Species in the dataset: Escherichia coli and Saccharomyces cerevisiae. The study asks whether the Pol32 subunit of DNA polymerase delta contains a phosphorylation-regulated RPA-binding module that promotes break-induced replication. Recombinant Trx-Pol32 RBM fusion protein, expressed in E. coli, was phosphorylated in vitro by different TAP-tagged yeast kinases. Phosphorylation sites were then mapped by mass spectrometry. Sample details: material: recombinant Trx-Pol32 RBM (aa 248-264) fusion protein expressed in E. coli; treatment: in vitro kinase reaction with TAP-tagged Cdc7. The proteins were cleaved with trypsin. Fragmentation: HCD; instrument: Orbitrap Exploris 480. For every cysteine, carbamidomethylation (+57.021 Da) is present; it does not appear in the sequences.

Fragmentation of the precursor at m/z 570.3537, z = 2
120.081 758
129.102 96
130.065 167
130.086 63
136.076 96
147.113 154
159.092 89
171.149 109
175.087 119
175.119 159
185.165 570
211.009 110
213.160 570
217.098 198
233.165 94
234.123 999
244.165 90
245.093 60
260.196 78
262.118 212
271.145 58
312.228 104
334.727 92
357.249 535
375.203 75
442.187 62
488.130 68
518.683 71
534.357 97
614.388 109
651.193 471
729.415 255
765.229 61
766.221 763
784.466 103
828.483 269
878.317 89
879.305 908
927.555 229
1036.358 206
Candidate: VLVVDGSIPLK
Confidence: 0.99
Theoretical neutral mass: 1138.6962 Da; Explained intensity: 32%; Organism: Escherichia coli; Measured neutral mass: 1138.693 Da; Specificity: one end was not made by the enzyme
Fragment ions: 147.113 is y1 +K | 260.196 is y2 +L | 357.249 is y3 +P | 614.388 is y6 +GSI | 729.415 is y7 +D | 828.483 is y8 +V | 927.555 is y9 +V | 213.160 is b2 +VL | 312.228 is b3 +V | 129.102 is y1-H2O | 130.086 is y1-NH3 | 185.165 is a2